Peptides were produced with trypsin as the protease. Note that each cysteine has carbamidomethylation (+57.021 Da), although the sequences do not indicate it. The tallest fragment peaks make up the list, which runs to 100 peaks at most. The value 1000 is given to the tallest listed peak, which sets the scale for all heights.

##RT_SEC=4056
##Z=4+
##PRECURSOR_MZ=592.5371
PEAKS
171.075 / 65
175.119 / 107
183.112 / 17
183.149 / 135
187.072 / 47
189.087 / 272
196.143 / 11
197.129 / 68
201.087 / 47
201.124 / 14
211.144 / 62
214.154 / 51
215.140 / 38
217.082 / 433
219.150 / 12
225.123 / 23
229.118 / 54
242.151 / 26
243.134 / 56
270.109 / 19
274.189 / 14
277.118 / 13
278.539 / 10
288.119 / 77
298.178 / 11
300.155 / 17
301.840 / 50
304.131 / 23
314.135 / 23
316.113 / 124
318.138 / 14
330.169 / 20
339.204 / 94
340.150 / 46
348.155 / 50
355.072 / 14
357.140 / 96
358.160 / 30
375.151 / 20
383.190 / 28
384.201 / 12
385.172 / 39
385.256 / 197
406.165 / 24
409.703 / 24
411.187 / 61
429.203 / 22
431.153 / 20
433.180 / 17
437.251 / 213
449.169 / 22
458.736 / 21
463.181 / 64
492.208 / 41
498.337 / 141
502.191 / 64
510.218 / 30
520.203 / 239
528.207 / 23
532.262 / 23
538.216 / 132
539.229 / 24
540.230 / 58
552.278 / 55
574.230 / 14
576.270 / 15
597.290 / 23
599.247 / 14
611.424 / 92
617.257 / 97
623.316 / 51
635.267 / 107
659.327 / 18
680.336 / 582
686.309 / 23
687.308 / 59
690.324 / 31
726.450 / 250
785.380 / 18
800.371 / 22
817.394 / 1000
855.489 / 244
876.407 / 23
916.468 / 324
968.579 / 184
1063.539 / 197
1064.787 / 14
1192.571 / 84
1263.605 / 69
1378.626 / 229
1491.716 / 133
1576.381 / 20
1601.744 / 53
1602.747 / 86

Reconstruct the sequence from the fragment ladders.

The precursor has m/z 592.5371 and charge 4+, which gives a neutral mass of 2366.119 Da.

The y series is read from the C-terminus and starts from water plus a proton (19.018):
y1 175.119: +156.101 = R
y2 274.189: +99.070 = V
y3 437.251: +163.062 = Y
y4 552.278: +115.027 = D
y5 623.316: +71.038 = A
y6 680.336: +57.020 = G
y7 817.394: +137.058 = H
y8 916.468: +99.074 = V
y9 1063.539: +147.071 = F
y10 1192.571: +129.032 = E
y11 1263.605: +71.034 = A
y12 1378.626: +115.021 = D
y13 1491.716: +113.090 = L/I
Between the last y ion and the whole peptide (MH+): 875.41 = unidentified residues

b ions in order from the N-terminus, measured from a proton (1.007):
b2 217.082: +216.075 = a gap, perhaps D + T, or E + S
b3 288.119: +71.037 = A
b4 375.151: +87.032 = S
b5 538.216: +163.065 = Y
b6 635.267: +97.051 = P
b8 876.407: +241.140 = a gap, perhaps L/I + Q

From these steps alone: {216.075}ASYP{241.140}LDAEFVHGADYVR. Each L may be isoleucine.

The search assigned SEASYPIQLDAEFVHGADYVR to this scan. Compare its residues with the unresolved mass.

The gap of 216.075 is SE, calculated 216.075.
The gap of 241.140 is IQ, calculated 241.143.
Whole peptide: calculated 2366.118 Da, measured 2366.119.

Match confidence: firm, 99%
Assigned peaks: 175.119 is y1, 183.149 is PI-CO internal, 187.072 is DA internal, 189.087 is a2, 201.087 is EA internal, 201.124 is LD-CO internal, 211.144 is PI internal, 214.154 is IQ-CO internal, 217.082 is b2, 229.118 is LD internal, 242.151 is IQ internal, 270.109 is b3-H2O, 274.189 is y2, 277.118 is EF internal, 288.119 is b3, 300.155 is LDA internal, 316.113 is DAE internal, 339.204 is PIQ internal, 348.155 is SYP internal, 357.140 is b4-H2O, 375.151 is b4, 384.201 is FVH internal, 437.251 is y3, 458.736 is y8 2+, 463.181 is DAEF internal, 510.218 is a5, 520.203 is b5-H2O, 532.262 is y9 2+, 538.216 is b5, 552.278 is y4, 617.257 is b6-H2O, 623.316 is y5, 635.267 is b6, 680.336 is y6, 800.371 is y7-NH3, 817.394 is y7, 876.407 is b8, 916.468 is y8, 1063.539 is y9, 1192.571 is y10, 1263.605 is y11, 1378.626 is y12, 1491.716 is y13, 1602.747 is y14-NH3